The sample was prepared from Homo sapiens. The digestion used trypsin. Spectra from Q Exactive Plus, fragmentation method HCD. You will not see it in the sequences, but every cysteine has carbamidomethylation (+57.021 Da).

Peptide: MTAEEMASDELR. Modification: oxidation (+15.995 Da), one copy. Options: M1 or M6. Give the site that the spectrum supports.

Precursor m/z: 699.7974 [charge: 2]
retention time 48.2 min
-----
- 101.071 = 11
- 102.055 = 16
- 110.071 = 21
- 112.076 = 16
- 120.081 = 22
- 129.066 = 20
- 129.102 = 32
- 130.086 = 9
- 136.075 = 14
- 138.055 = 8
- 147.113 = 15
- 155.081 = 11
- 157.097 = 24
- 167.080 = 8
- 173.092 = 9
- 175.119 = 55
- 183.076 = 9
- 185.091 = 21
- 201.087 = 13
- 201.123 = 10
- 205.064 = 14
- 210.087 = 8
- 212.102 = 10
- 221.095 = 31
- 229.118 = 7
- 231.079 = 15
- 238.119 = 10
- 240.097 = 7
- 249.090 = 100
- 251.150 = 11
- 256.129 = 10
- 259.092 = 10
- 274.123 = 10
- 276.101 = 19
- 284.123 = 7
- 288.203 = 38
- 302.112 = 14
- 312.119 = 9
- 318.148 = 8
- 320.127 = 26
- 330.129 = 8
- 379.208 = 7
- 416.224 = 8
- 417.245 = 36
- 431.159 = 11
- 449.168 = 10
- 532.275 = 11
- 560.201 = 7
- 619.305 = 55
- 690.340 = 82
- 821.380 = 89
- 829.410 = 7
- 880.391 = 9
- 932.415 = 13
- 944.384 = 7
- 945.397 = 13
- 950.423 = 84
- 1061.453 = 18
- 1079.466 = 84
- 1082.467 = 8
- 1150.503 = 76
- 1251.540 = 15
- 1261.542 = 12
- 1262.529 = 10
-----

There is a fit between b2 at 249.090, y7 at 821.380 and y9 at 1079.466 and M1, and none between b2 at 249.090, y7 at 821.380 and y9 at 1079.466 and M6. The site is M1, that is, M(+15.99)TAEEMASDELR.

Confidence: 99%
Identified fragments:
175.119: y1
288.203: y2
417.245: y3
532.275: y4
619.305: y5
690.340: y6
821.380: y7
950.423: y8
1079.466: y9
1150.503: y10
1251.540: y11
249.090: b2
320.127: b3
449.168: b4
932.415: y8-H2O
1061.453: y9-H2O
185.091: b2-CH4SO
231.079: b2-H2O
256.129: b3-CH4SO
431.159: b4-H2O
560.201: b5-H2O
221.095: a2
155.081: int TA-H2O
173.092: int TA
183.076: int AE-H2O
201.087: int AE
259.092: int EE
312.119: int AEE-H2O
330.129: int AEE
102.055: imm. E